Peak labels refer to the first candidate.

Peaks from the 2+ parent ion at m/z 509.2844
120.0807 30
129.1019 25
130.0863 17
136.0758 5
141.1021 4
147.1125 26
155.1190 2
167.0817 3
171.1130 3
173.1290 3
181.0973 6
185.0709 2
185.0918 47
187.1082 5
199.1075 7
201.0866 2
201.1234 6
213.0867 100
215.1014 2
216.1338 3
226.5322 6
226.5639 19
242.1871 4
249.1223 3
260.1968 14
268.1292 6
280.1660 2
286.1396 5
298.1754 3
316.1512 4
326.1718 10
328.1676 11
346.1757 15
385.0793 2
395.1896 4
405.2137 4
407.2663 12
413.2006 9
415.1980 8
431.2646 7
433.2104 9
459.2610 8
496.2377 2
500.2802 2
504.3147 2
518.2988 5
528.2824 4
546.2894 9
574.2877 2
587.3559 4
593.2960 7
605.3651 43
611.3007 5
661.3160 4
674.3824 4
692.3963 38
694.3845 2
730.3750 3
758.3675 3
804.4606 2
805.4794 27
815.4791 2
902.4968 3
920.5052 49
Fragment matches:
y1 +K 147.1125
y2 +L 260.1968
y3 +F 407.2663
y5 +PT 605.3651
y6 +S 692.3963
y7 +I 805.4794
y8 +D 920.5052
b2 +PD 213.0867
b3 +I 326.1718
b4 +S 413.2006
b6 +PT 611.3007
b7 +F 758.3675
y1-H2O 129.1019
y1-NH3 130.0863
y2-H2O 242.1871
y5-H2O 587.3559
y6-H2O 674.3824
y8-H2O 902.4968
b4-H2O 395.1896
b6-H2O 593.2960
a2 185.0918
a3 298.1754
a7 730.3750
prec-H2O^2+ 500.2802
internal PT-CO 171.1130
internal IS-CO 173.1290
internal PT-H2O 181.0973
internal PT 199.1075
internal IS 201.1234
internal TF 249.1223
internal SPT-H2O 268.1292
internal SPT 286.1396
internal DIS 316.1512
internal PTF-H2O 328.1676
internal PTF 346.1757
internal SPTF 433.2104
internal PTFL 459.2610
F immonium 120.0807
Rank 1: PDISPTFLK (confident, 99%)
PTMs: none
Formula: C48H76N10O14
Precursor error: -0.0 ppm
Bonds covered: 7 of 8
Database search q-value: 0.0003
From protein: NCS2 family permease (CBS1_10130, A0ABX5QUH0)
Position in protein: 242-250
Stretches of unproven order: P5-T6

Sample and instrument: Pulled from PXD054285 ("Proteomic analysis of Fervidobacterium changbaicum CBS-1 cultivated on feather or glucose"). Sample source (organism): Fervidobacterium changbaicum. Conditions of this sample: strain: CBS-1; genome: CP026721. The enzyme used for digestion was trypsin. Acquired on Orbitrap Exploris 480.